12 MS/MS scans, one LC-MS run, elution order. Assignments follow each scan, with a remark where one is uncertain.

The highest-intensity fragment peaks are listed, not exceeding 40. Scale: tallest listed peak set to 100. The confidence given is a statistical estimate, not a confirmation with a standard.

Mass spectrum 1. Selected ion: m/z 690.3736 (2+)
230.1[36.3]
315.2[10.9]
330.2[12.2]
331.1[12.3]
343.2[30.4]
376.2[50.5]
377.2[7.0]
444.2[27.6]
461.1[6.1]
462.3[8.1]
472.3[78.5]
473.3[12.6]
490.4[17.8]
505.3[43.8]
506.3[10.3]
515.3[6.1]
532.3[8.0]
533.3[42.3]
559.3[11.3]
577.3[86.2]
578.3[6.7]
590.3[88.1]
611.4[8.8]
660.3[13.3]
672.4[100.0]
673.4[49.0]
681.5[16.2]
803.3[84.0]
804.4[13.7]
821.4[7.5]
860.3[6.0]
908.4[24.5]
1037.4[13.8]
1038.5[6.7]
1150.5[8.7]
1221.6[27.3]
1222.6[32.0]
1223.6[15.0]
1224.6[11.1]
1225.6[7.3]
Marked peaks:
a1 315.2
b1 343.2
y1 376.2
y1 13C 377.2
a2 444.2
b2 472.3
b2 13C 473.3
b3 559.3
y4 577.3
y4 13C 578.3
a4 660.3
prec-H2O++ 681.5
b5 803.3
b5 13C 804.4
y6 821.4
b6 860.3
y7 908.4
y8 1037.4
y8 13C 1038.5
First choice: [TMT6plex]-LESEDGSGK[TMT6plex] 99%
PTMs: a TMT 6/10/11-plex tag on the N-terminus and a TMT 6/10/11-plex tag on K9; Molecular formula: C52[13C]8H100N12[15N]2O22; Bond coverage: 6 of 8; Taxon: Mus musculus

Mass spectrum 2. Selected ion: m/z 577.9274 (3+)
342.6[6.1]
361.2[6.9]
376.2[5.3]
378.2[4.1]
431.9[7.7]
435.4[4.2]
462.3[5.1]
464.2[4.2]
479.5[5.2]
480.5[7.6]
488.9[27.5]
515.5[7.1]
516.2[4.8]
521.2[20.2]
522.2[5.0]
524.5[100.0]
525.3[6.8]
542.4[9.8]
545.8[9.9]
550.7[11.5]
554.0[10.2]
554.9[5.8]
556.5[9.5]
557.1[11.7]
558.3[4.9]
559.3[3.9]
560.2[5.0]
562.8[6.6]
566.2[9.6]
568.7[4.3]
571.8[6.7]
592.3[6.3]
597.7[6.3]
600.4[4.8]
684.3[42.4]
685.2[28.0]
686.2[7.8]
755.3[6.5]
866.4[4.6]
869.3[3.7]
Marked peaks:
y3 361.2
y6++ 378.2
b6++ 488.9
y4 521.2
y4 13C 522.2
b7++ 524.5
y9-H2O++ 557.1
y9++ 566.2
b3 600.4
y5 684.3
y6 755.3
y7 869.3
First choice: [TMT6plex]-QLEDM[Oxidation]NAYC[Carbamidomethyl]GER as its M+1 isotope 99%
PTMs: a TMT 6/10/11-plex tag on the N-terminus, oxidation on M5 and carbamidomethylation on C9; Molecular formula: C67[13C]4H112N19[15N]O26S2; Bond coverage: 6 of 11; Taxon: Mus musculus

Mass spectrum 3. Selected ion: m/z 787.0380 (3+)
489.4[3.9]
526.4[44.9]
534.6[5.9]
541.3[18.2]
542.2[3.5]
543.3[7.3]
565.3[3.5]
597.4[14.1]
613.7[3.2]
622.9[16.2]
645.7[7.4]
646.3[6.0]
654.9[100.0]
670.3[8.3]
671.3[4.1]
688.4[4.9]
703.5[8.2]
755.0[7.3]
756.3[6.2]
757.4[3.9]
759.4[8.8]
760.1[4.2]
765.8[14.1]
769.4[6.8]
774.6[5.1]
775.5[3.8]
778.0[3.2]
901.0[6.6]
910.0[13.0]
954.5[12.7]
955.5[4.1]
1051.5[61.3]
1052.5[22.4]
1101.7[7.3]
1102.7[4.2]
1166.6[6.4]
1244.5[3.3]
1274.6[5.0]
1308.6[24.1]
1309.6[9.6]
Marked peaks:
b5++ 489.4
y10++ 526.4
y5 541.3
y5 13C 542.2
b7++ 597.4
b8++ 654.9
b3 670.3
b3 13C 671.3
b9++ 703.5
y14++ 765.8
b13-H2O++ 901.0
b13++ 910.0
y9 954.5
y9 13C 955.5
y10 1051.5
y10 13C 1052.5
y11 1166.6
b8 1308.6
b8 13C 1309.6
First choice: [TMT6plex]-W[Trp->Kynurenin]LHC[Carbamidomethyl]M[Oxidation]TDDPPTTNPPTAR 85%
PTMs: a TMT 6/10/11-plex tag on the N-terminus, oxidation to kynurenine on W1, carbamidomethylation on C4 and oxidation on M5; Molecular formula: C97[13C]4H156N27[15N]O33S2; Bond coverage: 7 of 17; Taxon: Mus musculus

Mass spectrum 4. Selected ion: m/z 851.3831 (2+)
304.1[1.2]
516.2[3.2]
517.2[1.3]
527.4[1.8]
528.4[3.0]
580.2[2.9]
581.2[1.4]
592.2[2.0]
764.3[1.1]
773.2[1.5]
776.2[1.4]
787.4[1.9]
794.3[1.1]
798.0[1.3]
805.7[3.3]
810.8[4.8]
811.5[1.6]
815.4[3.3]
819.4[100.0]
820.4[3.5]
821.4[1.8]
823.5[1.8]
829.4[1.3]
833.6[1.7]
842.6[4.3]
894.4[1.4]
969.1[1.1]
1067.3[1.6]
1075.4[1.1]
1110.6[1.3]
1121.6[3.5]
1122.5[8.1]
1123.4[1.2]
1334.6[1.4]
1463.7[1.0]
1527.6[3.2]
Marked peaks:
y2 304.1
y4 580.2
y4 13C 581.2
prec-H2O++ 842.6
b6 894.4
b8 1122.5
b8 13C 1123.4
b11 1527.6
First choice: [TMT6plex]-C[Carbamidomethyl]NN[Deamidated]GFALDM[Oxidation]EER 25% or [TMT6plex]-C[Carbamidomethyl]NNGFALDM[Oxidation]EER as its M+1 isotope 5% or [TMT6plex]-C[Carbamidomethyl]N[Deamidated]NGFALDM[Oxidation]EER 5%

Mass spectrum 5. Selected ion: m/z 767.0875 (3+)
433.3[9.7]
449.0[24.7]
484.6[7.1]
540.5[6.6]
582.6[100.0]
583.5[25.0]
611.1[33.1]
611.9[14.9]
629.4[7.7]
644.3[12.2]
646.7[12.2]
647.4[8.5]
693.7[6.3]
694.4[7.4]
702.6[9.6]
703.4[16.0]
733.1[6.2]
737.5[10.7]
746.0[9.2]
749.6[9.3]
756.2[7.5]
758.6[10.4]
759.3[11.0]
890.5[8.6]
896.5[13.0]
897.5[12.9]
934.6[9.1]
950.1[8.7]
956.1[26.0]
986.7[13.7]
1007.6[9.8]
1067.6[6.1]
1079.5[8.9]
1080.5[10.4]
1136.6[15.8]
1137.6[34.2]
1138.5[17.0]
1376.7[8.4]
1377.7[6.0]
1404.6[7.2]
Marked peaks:
y2 433.3
y7++ 449.0
b10++ 540.5
y10++ 582.6
y11++ 611.1
y4 629.4
y12++ 646.7
b14++ 702.6
y13++ 703.4
y7 896.5
b10 1079.5
b11 1136.6
First choice: [TMT6plex]-VGPP[Oxidation]GPSGNAGPP[Oxidation]GPP[Oxidation]GPVGK[TMT6plex] 30%

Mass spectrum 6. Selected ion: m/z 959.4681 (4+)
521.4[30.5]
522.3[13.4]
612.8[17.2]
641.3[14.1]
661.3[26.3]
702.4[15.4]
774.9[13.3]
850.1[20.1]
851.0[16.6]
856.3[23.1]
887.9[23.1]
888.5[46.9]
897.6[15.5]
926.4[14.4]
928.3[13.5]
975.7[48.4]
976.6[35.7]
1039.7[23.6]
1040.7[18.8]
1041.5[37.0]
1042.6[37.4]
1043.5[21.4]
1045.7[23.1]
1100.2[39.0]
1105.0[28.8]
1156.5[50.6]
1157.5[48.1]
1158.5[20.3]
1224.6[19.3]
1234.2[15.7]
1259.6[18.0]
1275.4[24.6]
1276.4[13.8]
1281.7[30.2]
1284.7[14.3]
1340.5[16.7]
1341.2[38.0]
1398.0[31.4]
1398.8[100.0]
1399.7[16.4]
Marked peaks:
y6++ or y2-H2O 521.4
y3 702.4
b15-H2O++ 888.5
b15++ 897.6
b16++ or y5-H2O 926.4
b17++ 975.7
b19++ 1039.7
y6 1041.5
y7 1156.5
b22-NH3++ or b22-H2O++ 1224.6
b24++ 1340.5
b25++ 1398.0
First choice: [TMT6plex]-QLNQTASAPNHTADN[Deamidated]GVGAEEETLDPNQYYK[TMT6plex] 75% or [TMT6plex]-QLNQTASAPN[Deamidated]HTADNGVGAEEETLDPNQYYK[TMT6plex] 10%
Taxon: Mus musculus

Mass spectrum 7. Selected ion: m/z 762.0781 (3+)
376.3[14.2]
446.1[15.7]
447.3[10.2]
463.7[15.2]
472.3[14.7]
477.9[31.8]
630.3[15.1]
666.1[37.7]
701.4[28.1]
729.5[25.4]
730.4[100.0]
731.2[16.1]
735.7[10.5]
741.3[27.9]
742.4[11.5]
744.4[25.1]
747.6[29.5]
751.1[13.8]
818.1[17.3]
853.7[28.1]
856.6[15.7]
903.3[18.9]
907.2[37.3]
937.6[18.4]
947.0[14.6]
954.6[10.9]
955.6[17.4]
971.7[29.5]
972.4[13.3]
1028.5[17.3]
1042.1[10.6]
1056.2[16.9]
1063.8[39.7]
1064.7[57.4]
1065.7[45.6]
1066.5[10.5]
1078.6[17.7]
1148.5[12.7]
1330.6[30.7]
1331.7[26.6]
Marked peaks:
b2 472.3
b7++ 477.9
b4 630.3
y12++ 666.1
b5 701.4
b14++ 818.1
b15++ 853.7
y16++ 856.6
b16++ 903.3
y17++ 907.2
b7-NH3 or b17-H2O++ 937.6
b7 954.6
y18++ 971.7
y12 1330.6
y12 13C 1331.7
First choice: [TMT6plex]-LETGAPRPPATVTNAVSW[Dioxidation]R 85%
PTMs: a TMT 6/10/11-plex tag on the N-terminus and dioxidation on W18; Molecular formula: C97[13C]4H163N28[15N]O31; Bond coverage: 9 of 18; Taxon: Mus musculus

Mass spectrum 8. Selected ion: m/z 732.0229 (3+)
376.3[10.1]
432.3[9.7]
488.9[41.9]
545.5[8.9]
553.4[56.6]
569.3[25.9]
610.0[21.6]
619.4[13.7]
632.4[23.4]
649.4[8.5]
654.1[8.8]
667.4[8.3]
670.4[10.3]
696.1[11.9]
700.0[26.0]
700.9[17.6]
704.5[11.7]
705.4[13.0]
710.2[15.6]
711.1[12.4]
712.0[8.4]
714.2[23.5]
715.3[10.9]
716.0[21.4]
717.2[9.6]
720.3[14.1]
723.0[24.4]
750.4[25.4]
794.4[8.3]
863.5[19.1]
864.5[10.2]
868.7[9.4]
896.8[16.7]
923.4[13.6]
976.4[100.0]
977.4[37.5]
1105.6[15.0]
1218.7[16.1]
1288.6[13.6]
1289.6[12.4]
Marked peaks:
y8++ 488.9
y9++ 545.5
b7++ 553.4
b8++ 610.0
b3 619.4
y5 or b9-H2O++ 649.4
b10++ 716.0
y12++ 723.0
b4 750.4
b5 863.5
b5 13C 864.5
b13++ 923.4
y8 976.4
b7 1105.6
b8 1218.7
First choice: [TMT6plex]-FNQMLNQIPN[Deamidated]DYHSSR 90%
PTMs: a TMT 6/10/11-plex tag on the N-terminus and deamidation on N10; Molecular formula: C92[13C]4H145N26[15N]O30S; Bond coverage: 7 of 15; Taxon: Mus musculus

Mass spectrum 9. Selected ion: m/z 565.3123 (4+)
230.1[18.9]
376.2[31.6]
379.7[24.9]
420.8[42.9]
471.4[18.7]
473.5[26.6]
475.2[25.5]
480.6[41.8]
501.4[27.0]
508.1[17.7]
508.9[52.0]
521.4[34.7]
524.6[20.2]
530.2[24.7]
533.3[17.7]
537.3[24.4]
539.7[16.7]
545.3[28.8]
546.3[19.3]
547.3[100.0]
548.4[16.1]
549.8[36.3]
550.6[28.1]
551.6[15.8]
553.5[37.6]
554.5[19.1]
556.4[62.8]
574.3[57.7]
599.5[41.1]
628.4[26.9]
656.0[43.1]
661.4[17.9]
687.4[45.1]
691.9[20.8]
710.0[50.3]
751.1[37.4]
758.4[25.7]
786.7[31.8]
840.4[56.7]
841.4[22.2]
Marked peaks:
y4 376.2
y8++ 420.8
b3 475.2
y12+++ 524.6
b4 574.3
y9++ 599.5
y6 or b13+++ 628.4
y10++ 656.0
b5 687.4
b9++ 710.0
y11++ 751.1
b6 or b10++ 758.4
y12++ 786.7
y8 840.4
y8 13C 841.4
First choice: [TMT6plex]-SSAVLAW[Trp->Kynurenin]LK[TMT6plex]PDHDGGSR 90%
PTMs: a TMT 6/10/11-plex tag on the N-terminus, oxidation to kynurenine on W7 and a TMT 6/10/11-plex tag on K9; Molecular formula: C93[13C]8H162N26[15N]2O30; Bond coverage: 8 of 16; Taxon: Mus musculus

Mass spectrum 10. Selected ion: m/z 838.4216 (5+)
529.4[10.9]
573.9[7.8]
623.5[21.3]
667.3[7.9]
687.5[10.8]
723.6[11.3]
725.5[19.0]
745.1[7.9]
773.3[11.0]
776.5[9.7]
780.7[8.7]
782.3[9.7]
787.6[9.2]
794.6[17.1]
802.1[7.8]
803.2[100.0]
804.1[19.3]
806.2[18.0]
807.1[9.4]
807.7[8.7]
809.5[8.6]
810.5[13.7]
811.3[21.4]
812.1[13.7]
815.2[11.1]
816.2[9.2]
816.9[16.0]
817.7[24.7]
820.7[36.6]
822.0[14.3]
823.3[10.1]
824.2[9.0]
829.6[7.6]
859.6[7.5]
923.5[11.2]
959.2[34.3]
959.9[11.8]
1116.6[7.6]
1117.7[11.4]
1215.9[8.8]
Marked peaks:
b3-H2O 529.4
b8++ 573.9
y4 723.6
y13++ 803.2
y5 810.5
y6 923.5
b17++ 959.2
First choice: [TMT6plex]-DTTEDLQNVAGASEGQAPGEQAALPAGQTQVLSEM[Oxidation]AK[TMT6plex] as its M+1 isotope 50%

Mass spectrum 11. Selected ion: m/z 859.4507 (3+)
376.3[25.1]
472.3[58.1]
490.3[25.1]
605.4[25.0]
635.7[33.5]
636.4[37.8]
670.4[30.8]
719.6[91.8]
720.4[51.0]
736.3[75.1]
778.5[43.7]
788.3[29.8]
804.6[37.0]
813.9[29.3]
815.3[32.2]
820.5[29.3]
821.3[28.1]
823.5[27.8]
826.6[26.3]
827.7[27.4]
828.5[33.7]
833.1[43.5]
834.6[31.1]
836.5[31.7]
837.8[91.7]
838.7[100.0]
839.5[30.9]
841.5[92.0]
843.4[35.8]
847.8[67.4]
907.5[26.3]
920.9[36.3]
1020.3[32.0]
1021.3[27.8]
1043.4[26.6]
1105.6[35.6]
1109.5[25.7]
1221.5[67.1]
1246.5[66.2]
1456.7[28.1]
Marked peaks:
y1 376.3
y3-H2O 472.3
y3 490.3
y4 605.4
b11++ 635.7
b12-H2O++ 670.4
y6 719.6
b14++ 778.5
y7 820.5
b15-H2O++ 826.6
y8 907.5
b9 1043.4
b13 1456.7
First choice: [TMT6plex]-LSGDGMGPVNISVVNSTGGN[Deamidated]GGK[TMT6plex] 90%
PTMs: a TMT 6/10/11-plex tag on the N-terminus, deamidation on N20 and a TMT 6/10/11-plex tag on K23; Molecular formula: C102[13C]8H184N28[15N]2O38S; Bond coverage: 10 of 22; Taxon: Mus musculus

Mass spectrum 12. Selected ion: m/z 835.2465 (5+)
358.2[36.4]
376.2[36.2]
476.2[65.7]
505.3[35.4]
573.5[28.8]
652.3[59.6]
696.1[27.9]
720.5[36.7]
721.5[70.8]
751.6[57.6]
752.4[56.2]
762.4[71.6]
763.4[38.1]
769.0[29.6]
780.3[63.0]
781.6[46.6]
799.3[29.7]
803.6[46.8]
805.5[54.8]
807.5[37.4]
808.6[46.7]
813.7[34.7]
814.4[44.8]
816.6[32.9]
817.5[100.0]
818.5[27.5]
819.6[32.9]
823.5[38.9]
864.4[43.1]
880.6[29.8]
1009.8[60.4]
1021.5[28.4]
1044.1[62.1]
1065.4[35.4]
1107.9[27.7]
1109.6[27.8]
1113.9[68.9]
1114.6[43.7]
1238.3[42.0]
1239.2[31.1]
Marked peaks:
b1 358.2
y1 376.2
y2 505.3
b9++ 573.5
y3 652.3
y9++ 696.1
b5 762.4
b5 13C 763.4
y4 780.3
y12++ 880.6
y6 1021.5
y20++ 1238.3
First choice: [TMT6plex]-QPPPLAPQSPQGGVLGGGSSNQQQQIQLQQLQM[Oxidation]EK[TMT6plex] as its M+1 isotope 85%
PTMs: a TMT 6/10/11-plex tag on the N-terminus, oxidation on M33 and a TMT 6/10/11-plex tag on K35; Molecular formula: C173[13C]8H298N50[15N]2O58S; Bond coverage: 11 of 34; Taxon: Mus musculus

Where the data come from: The origin of the sample is Mus musculus. The study tests whether alternative complement pathway factor B (Cfb) is needed for sub-RPE deposit formation in Efemp1 R345W knock-in mice, a model with features of age-related macular degeneration. Eye proteomes from aged mice of different genotypes were compared by TMT11 multiplexed quantitative proteomics. All runs are fractions of one pooled labelled sample. Digestion was done with trypsin. Spectra were acquired by CID fragmentation; the instrument was Orbitrap Fusion Lumos. Fragment masses are of low resolution, good to about 0.5 m/z.